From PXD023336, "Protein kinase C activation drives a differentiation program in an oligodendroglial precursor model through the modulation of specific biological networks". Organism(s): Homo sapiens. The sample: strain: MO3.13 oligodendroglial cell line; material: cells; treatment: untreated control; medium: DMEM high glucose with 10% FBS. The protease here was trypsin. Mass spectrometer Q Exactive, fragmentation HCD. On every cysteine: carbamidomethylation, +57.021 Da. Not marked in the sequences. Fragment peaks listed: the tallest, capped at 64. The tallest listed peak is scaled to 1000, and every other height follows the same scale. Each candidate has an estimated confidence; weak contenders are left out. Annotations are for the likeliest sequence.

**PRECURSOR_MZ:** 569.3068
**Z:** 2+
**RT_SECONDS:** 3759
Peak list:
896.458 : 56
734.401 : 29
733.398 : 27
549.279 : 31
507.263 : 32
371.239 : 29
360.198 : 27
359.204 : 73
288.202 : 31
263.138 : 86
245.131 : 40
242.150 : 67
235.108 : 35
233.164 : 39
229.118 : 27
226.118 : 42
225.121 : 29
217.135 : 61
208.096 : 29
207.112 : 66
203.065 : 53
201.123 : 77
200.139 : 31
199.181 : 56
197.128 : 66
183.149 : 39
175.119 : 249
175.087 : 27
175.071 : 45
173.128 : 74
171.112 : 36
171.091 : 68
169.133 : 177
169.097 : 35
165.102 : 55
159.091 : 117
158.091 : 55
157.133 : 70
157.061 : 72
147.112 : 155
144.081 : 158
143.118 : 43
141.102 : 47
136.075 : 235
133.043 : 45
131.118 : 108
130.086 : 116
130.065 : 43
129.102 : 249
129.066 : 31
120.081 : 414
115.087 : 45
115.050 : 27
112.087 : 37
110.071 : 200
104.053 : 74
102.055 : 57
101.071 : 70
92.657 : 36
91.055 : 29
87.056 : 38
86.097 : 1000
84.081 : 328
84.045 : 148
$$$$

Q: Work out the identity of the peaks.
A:
immonium Q-17	84.045
immonium L/I	86.097
immonium Q	101.071
immonium R-17	112.087
immonium C(cam)	133.043
immonium Y	136.075
y1-17	158.091
y1	175.119
b2-17	225.121
b2	242.150
y2	288.202
y4	549.279
y6	733.398
y7	896.458

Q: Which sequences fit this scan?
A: LQYALTCLR
Chance of being right: 98%
Close rivals: none in contention

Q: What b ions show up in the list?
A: b2.

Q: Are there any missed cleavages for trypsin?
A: No site was missed.

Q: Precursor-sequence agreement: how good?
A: The computed m/z is 569.3079; the error is therefore -1.9 ppm.